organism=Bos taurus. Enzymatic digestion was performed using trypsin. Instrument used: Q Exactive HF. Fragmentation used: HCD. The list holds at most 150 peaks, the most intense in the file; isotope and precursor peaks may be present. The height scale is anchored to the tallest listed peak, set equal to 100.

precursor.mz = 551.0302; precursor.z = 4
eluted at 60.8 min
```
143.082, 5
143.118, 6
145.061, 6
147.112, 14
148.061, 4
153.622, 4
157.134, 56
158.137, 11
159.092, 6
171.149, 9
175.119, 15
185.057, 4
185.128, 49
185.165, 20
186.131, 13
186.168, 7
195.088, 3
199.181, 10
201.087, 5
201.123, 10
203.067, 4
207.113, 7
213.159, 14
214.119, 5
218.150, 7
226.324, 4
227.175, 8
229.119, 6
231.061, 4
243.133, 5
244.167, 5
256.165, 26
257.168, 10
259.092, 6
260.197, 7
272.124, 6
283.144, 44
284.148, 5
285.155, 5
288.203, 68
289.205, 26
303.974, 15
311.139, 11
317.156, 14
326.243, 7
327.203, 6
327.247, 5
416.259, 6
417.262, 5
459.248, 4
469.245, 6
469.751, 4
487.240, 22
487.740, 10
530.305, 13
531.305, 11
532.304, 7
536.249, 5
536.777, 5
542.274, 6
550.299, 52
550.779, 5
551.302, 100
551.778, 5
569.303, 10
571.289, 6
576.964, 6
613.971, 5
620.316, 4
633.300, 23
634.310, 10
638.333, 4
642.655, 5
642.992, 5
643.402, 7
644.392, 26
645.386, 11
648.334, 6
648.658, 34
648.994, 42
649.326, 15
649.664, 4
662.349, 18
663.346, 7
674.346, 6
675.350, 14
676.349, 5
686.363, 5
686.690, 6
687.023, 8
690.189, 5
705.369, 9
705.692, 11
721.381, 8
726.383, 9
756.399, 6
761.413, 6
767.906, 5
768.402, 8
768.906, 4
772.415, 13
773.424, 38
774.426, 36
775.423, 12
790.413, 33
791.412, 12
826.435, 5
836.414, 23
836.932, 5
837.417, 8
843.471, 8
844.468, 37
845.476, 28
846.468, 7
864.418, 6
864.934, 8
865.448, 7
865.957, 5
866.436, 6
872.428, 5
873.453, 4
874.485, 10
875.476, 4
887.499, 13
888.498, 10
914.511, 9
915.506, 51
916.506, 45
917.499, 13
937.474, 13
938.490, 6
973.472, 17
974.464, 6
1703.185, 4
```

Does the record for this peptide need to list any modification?
Negative.

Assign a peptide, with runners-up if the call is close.
SGISQGHTVYVVHDGFEGLAK
Conf.: 0.99

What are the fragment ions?
ion	m/z
y18+++ isotope	648.994
y18+++	648.658
y8	836.414
y9++	487.240
y9	973.472
y18+++ 2nd isotope	649.326
y1	147.112
y9++ isotope	487.740
y2-NH3	201.123
y20+++	705.369
y16++	864.934
y14++ isotope	768.402
y8 isotope	837.417
y7	721.381
y2	218.150
b2	145.061
b13-H2O++	674.346
y16+++	576.964
y19+++	686.363
y10++	536.777
y14++	767.906
y18+++ 3rd isotope	649.664
y14++ 2nd isotope	768.906
Likely interfering peptide: ALAAELNQLR (2+, m/z 549.82): y1 175.119, b2 185.128, b3 256.165, y2 288.203, b4 327.203, y3 416.259, y4 530.305, y7 843.471, y8 914.511